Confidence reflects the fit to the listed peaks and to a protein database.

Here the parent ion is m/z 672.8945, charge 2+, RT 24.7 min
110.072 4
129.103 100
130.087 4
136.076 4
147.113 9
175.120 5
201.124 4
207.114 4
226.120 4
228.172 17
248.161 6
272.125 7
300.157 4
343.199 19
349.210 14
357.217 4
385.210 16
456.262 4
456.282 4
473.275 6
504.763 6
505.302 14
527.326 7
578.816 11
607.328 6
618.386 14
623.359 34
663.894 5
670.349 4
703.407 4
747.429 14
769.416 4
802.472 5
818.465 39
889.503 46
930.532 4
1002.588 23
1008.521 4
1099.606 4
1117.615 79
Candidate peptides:
1) VKDLAAELGVTTK (prob. 0.99)
Modifications: none
Chemical formula: C59H105N15O20
Calculated monoisotopic mass: 1343.7660 Da
Precursor error: +6.3 ppm
Intensity explained: 86%
Cleavages seen: 11 of 12
Source protein: Translation initiation factor IF-2 (infB, Q72ER1)
Location: 8-20
Taxon: Nitratidesulfovibrio vulgaris
Matched peaks: y1 at 147.113 | y2 at 248.161 | y3 at 349.210 | y5 at 505.302 | y6 at 618.386 | y7 at 747.429 | y8 at 818.465 | y9 at 889.503 | y10 at 1002.588 | y11 at 1117.615 | y12²⁺ at 623.359 | b2 at 228.172 | b3 at 343.199 | b4 at 456.282 | b5 at 527.326 | y1-H2O at 129.103 | y1-NH3 at 130.087 | y11-H2O at 1099.606 | p-H2O²⁺ at 663.894 | int. VT at 201.124 | int. AAE at 272.125 | int. DLA at 300.157 | int. KDL at 357.217 | int. LAAE at 385.210

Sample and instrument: The study covers Nitratidesulfovibrio vulgaris str. Hildenborough and Methanococcus maripaludis S2. Conditions of this sample: material: whole cells; medium: CCMA medium, anaerobic, 37 °C; time: stationary phase. Proteins were digested with trypsin. Instrument and fragmentation method: Orbitrap Exploris 480, HCD.